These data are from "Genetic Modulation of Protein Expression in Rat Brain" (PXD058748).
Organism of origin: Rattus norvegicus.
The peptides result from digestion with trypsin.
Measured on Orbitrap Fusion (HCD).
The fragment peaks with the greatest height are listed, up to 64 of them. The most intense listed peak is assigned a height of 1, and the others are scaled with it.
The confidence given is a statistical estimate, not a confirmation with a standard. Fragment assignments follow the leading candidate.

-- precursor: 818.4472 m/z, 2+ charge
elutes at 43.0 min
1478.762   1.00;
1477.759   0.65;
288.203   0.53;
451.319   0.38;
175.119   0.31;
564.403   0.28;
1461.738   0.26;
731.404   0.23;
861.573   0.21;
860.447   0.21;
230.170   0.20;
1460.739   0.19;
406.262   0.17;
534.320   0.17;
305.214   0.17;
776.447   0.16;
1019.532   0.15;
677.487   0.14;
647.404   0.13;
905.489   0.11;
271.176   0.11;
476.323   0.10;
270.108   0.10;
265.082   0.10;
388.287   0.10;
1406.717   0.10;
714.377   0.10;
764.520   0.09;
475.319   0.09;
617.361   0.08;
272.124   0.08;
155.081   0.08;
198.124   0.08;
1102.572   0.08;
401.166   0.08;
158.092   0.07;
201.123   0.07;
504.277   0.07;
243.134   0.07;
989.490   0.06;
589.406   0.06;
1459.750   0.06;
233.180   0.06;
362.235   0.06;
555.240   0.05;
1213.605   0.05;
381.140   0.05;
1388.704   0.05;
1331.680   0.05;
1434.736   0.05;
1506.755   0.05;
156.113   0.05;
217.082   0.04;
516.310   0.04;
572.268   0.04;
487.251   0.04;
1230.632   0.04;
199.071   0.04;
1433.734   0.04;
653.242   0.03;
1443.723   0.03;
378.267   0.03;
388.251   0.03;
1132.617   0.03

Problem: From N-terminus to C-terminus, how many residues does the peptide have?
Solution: 11 residues long.

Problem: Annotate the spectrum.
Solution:
y1-NH3	158.092
y1	175.119
y2-NH3	271.176
y2	288.203
cleaved tag	305.214
a1	378.267
b1	406.262
y4-NH3	487.251
y4	504.277
b2-H2O	516.310
b2	534.320
y5	617.361
b3	647.404
y6-NH3	714.377
y6	731.404
b4	776.447
y7	860.447
b5	905.489
y8	989.490
b6	1019.532
y9	1102.572
b7	1132.617
y10-NH3	1213.605
y10	1230.632

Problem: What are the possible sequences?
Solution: (+304.21)-TQLEENISELR
Est. probability: 0.99

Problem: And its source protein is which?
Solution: MICOS complex subunit (Apoo, M0R7V3), residues 58 to 68.

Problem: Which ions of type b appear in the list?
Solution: b1, b2, b3, b4, b5, b6 and b7.

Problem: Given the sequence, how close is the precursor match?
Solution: The calculated m/z equals 818.4473; accordingly, the error equals -0.1 ppm.

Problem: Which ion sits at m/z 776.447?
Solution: Assignment for m/z 776.447: b4, i.e. the first 4 residues (TQLE), charge 1+.